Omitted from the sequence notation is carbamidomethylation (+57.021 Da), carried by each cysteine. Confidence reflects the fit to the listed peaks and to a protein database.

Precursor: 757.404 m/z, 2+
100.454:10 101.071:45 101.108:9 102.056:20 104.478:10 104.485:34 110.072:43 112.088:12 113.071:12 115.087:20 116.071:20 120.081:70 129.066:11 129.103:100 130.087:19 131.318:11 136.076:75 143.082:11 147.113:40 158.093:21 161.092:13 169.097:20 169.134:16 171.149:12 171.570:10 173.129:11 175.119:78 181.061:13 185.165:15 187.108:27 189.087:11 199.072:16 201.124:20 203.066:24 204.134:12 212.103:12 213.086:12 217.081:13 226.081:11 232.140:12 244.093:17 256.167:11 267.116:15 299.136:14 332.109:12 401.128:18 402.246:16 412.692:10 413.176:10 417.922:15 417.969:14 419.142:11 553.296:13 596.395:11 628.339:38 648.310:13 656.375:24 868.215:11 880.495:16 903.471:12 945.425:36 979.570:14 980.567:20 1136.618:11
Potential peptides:
* SDESVVLRPEVAGR (confidence 99%)
PTMs: none | Explained intensity: 24% | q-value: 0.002 | Source protein: Efflux transporter, RND family, MFP subunit (L490_4099, A0ABR4RI59) | Protein positions: 72-85 | Organism: Bordetella bronchiseptica | Measured neutral mass: 1512.793 Da | Residues whose order the peaks leave open: S1-D2, V5-R8, P9-E10, V11-A12
Fragment assignments: y1 (175.119); y6 (628.339); y12(2+) (656.375); b2 (203.066); y1-NH3 (158.093); E immonium (102.056); b4-H2O (401.128); y8-NH3 (880.495); y4 (402.246); y9-NH3 (979.570); R-NH3 immonium (112.088); b3 (332.109); y2 (232.140); b4 (419.142)

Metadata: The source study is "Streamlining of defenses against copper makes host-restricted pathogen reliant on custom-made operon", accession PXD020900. Source species: Bordetella bronchiseptica. Sample conditions: material: cells; medium: Stainer-Scholte medium. Proteins were proteolysed with trypsin. Analysis was carried out on Q Exactive.